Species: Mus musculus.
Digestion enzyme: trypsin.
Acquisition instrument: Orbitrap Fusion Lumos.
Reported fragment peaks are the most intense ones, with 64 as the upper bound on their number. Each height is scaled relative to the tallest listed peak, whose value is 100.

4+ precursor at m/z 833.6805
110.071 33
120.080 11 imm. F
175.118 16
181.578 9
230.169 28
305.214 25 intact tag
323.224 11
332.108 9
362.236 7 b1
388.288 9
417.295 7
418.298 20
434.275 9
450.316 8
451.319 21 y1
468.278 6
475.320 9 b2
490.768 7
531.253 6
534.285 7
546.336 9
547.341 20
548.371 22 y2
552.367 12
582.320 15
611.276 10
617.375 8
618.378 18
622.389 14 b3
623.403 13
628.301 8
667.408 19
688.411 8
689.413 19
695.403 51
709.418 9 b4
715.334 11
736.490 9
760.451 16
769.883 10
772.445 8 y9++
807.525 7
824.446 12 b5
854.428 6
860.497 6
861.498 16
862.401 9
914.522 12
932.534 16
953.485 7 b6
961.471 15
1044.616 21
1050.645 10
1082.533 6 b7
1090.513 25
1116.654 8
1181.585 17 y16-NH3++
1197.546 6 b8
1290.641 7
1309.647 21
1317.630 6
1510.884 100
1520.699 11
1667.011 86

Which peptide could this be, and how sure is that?
(+304.21)-GLFSDEEDSEDLFSSQSSSK(+304.21)PK(+304.21) (99%)
Apparently also in the isolation window: (+304.21)-YGGLHFSDQVEVFSPPGSDR, charge 3, m/z 833.41; its peaks: 175.118 y1, 531.253 y5, 582.320 b3, 628.301 y6, 695.403 b4, 715.334 y7, 862.401 y8, 961.471 y9, 1090.513 y10, 1309.647 b9